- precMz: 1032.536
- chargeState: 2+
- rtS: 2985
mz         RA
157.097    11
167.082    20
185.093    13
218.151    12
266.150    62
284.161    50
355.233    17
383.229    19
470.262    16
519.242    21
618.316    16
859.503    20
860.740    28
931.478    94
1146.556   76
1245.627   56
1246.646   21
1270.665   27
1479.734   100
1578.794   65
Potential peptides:
#1 TTPSVVSFVGDDKLVGDEAK (90%)
Modified residues: none
Formula: C90H146N22O33
Monoisotopic mass: 2063.0423 Da
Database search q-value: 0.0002
Source protein: Heat shock 70-related protein 5 (DDB_G0285709, Q54MR6)
Species: Dictyostelium discoideum
Observed mass: 2063.057 Da
Order taken from the database: P3-V5, S7-F8, G10-D12, K13-L14, G16-E18, A19-K20
Fragment annotation:
218.151: y2
519.242: y5
618.316: y6
859.503: y8
1146.556: y11
1245.627: y12
1479.734: y14
1578.794: y15
931.478: y18^2
185.093: b2-H2O
157.097: int(VG)
266.150: int(PSV-H2O)
284.161: int(PSV)
383.229: int(PSVV)
470.262: int(PSVVS)

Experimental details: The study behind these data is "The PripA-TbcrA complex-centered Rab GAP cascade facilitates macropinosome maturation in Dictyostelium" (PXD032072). organism=Dictyostelium discoideum. The study identifies the PripA-TbcrA complex acting as a Rab GAP cascade during macropinosome maturation in Dictyostelium. Proteins bound to PripA-GFP were pulled down with anti-GFP beads, separated by SDS-PAGE, and each lane was cut into three slices for LC-MS/MS. Cleaved with trypsin. Recorded with HCD fragmentation (instrument: Q Exactive).